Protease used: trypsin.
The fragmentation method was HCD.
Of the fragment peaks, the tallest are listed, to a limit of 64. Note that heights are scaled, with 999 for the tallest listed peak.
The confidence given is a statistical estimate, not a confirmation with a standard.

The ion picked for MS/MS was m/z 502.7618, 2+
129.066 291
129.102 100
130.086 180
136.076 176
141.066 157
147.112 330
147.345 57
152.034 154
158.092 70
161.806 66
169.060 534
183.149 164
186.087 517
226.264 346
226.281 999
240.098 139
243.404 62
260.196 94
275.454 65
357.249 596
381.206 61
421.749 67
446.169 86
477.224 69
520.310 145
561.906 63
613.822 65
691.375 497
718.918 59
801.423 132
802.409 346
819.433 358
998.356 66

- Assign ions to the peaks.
  m/z 147.112: y_1
m/z 260.196: y_2
m/z 357.249: y_3
m/z 520.310: y_4
m/z 691.375: y_6
m/z 819.433: y_7
m/z 186.087: b_2
m/z 129.102: y_1-H2O
m/z 130.086: y_1-NH3
m/z 802.409: y_7-NH3
m/z 169.060: b_2-NH3
m/z 158.092: a_2
m/z 136.076: imm. Y

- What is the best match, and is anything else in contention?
  GQQGNYPIK - very high

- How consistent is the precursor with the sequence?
  By calculation the m/z is 502.7616, which means an error of +0.4 ppm.

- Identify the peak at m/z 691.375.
  mz=691.375; ion=y_6; description=the last 6 residues (GNYPIK), charge 1+